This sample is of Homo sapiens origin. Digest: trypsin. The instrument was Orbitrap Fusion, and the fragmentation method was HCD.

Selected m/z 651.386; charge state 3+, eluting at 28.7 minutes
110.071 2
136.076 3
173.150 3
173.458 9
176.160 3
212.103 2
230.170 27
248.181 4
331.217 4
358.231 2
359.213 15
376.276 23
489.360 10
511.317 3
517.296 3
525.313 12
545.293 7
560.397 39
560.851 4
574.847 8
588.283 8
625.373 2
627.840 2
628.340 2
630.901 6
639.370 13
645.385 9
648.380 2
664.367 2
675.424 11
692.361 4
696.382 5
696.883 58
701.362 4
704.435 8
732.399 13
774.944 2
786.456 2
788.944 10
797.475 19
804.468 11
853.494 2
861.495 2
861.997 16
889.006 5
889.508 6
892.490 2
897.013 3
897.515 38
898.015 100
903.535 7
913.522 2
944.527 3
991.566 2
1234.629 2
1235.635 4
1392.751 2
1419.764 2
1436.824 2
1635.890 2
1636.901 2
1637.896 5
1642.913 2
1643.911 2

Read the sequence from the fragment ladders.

The neutral mass of the precursor (m/z 651.386, 3+) is 1951.136 Da.

The y ladder begins at 19.018 (water plus a proton) and is read from the C-terminus:
y1 376.276: +357.258 = K(+229.16)
y2 489.360: +113.084 = L/I
y3 560.397: +71.037 = A
y4 675.424: +115.027 = D
y5 804.468: +129.044 = E
y6 903.535: +99.067 = V
Difference between MH+ and the last y ion: 1048.61 = residues not identified by this step

In the b series, reading runs from the N-terminus and begins at a proton (1.007):
b1 359.213: +358.206 = E with the terminal +229.16
b2 545.293: +186.080 = W
b3 692.361: +147.068 = F
b? 1392.751: +700.390 = residues not identified by this step
MH+ minus water minus the last b ion: 541.38 = residues not identified by this step

Given the precursor mass, the b ion at 692.361 and the y ion at 903.535 break bonds that are 357.25 apart: K(+229.16)

Answer: the peptide is (tmt)-EWFK(tmt)VEDAIK(tmt), with calculated mass 1951.139 Da. These steps cannot tell L from I.

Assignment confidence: 99%
Matched peaks:
- cleaved tag, 230.17
- a1, 331.22
- b1, 359.21
- y1, 376.28
- y2, 489.36
- a2, 517.30
- b4²⁺, 525.31
- b2, 545.29
- y3, 560.40
- b5²⁺, 574.85
- y7²⁺, 630.90
- b6²⁺, 639.37
- p-H2O³⁺, 645.39
- a3, 664.37
- y4, 675.42
- b3, 692.36
- b7²⁺, 696.88
- y8²⁺, 704.44
- b8²⁺, 732.40
- y5-H2O, 786.46
- b9²⁺, 788.94
- y9²⁺, 797.48
- y5, 804.47
- y6, 903.54
- b7, 1392.75